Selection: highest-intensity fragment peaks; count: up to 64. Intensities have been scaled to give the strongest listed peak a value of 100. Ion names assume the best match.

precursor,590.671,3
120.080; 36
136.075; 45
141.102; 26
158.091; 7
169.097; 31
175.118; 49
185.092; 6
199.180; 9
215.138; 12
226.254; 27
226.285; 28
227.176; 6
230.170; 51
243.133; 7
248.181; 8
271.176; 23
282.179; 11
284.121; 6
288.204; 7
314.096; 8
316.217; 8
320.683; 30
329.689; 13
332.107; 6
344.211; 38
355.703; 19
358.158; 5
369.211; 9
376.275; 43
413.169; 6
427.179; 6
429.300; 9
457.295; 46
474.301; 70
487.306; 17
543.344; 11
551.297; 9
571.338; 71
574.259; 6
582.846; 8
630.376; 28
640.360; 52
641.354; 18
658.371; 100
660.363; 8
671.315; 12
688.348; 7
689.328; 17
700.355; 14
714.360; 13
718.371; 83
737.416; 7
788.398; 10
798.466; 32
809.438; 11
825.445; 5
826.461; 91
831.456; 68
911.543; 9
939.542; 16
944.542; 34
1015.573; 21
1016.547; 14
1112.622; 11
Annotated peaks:
| m/z | ion |
|---|---|
| 175.12 | y1 +R |
| 288.20 | y2 +I |
| 474.30 | y4 +SV |
| 718.37 | y6 +ED |
| 831.46 | y7 +L |
| 944.54 | y8 +L |
| 1015.57 | y9 +A |
| 1112.62 | y10 +P |
| 344.21 | b1 +(+229.16)-N |
| 457.30 | b2 +L |
| 571.34 | b3 +N |
| 658.37 | b4 +S |
| 826.46 | b6 +PA |
| 939.54 | b7 +L |
| 158.09 | y1-NH3 |
| 271.18 | y2-NH3 |
| 700.36 | y6-H2O |
| 640.36 | b4-H2O |
| 737.42 | b5-H2O |
| 809.44 | b6-NH3 |
| 316.22 | a1 |
| 429.30 | a2 |
| 543.34 | a3 |
| 630.38 | a4 |
| 798.47 | a6 |
| 911.54 | a7 |
| 141.10 | int. PA-CO |
| 169.10 | int. PA |
| 185.09 | int. SP |
| 199.18 | int. LL-CO |
| 215.14 | int. LE-CO |
| 227.18 | int. LL |
| 243.13 | int. LE |
| 282.18 | int. PAL |
| 314.10 | int. EDS-H2O |
| 332.11 | int. EDS |
| 358.16 | int. LED |
| 369.21 | int. SPAL |
| 230.17 | cleaved tag |
Leading candidate: (+229.16)-NLNSPALLEDSVIR
Confidence: very high
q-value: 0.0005
Protein match: GPI ethanolamine phosphate transferase 2, catalytic subunit (PIGG, Q5H8A4)
Protein positions: 136-149
Organism: Homo sapiens
Precursor neutral mass: 1768.991 Da
Order not shown by the fragments: E9-D10, S11-V12

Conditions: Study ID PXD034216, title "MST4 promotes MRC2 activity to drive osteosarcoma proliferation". Species: Homo sapiens. Sample details: strain: SaOS-2; material: osteosarcoma cells; tmt mix: MST4 overexpression and empty vector control, three replicates each. The protease used was trypsin. These are HCD spectra acquired on Orbitrap Fusion.